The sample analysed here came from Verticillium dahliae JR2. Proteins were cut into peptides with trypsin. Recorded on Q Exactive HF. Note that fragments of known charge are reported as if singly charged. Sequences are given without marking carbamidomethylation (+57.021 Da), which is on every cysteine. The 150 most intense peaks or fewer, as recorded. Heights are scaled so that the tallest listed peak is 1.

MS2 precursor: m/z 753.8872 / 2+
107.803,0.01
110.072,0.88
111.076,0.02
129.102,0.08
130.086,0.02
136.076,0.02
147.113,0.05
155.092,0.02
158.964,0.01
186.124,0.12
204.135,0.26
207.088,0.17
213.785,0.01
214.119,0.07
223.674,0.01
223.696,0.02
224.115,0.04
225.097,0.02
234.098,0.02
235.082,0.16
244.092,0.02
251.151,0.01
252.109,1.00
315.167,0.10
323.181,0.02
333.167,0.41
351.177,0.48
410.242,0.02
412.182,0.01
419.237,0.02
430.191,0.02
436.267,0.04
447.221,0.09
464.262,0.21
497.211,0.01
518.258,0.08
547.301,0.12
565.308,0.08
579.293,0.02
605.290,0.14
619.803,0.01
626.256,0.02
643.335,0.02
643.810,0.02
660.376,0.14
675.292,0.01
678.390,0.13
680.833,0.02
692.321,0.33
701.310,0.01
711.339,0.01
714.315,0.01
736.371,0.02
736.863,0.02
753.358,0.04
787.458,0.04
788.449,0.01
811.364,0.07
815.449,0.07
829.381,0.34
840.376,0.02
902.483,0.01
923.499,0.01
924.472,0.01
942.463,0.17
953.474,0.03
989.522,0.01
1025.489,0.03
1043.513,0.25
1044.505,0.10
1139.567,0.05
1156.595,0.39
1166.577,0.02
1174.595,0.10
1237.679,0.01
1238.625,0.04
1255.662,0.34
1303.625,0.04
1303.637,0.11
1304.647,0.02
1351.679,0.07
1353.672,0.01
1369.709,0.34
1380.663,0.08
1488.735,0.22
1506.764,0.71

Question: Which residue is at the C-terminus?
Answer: K (lysine).

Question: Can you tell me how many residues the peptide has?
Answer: The peptide is 14 residues long.

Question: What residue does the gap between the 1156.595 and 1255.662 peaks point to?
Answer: With a residue mass of 99.068, valine (V) matches the gap of 99.067.

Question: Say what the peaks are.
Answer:
252.109: b2
110.072: H immonium
1506.764: p
351.177: b3
333.167: b3-18
1156.595: y11
1255.662: y12
829.381: y8
1369.709: y13
692.321: y7
204.135: y2
1043.513: y10
464.262: b4
942.463: y9
207.088: int(HS-18)
235.082: b2-17
660.376: b6-18
605.290: y6
678.390: b6
547.301: b5-18
186.124: y2-18
1303.637: b12
1174.595: b11
315.167: y3-18
447.221: y4
129.102: y1-18
565.308: b5
518.258: y5
214.119: int(NV)
811.364: y8-18
815.449: b7
1139.567: y11-17
147.113: y1
224.115: a2
787.458: a7
436.267: a4
430.191: y4-17
323.181: a3
111.076: H immonium iso1
130.086: y1-17
225.097: int(HS)
234.098: b2-18
643.810: b12-17^2
1304.647: b12 iso1
244.092: int(NE)
680.833: b13^2
579.293: b11-17^2
251.151: int(LH)
675.292: y7-17
902.483: b8
989.522: b9

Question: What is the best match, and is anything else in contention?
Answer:
* HNVLTLHSSANEGK	0.99

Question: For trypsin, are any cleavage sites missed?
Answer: None were missed.

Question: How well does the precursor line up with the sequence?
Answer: The theoretical m/z is 753.8866, which gives an error of +0.8 ppm.

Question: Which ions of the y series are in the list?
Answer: y1, y2, y4, y5, y6, y7, y8, y9, y10, y11, y12 and y13.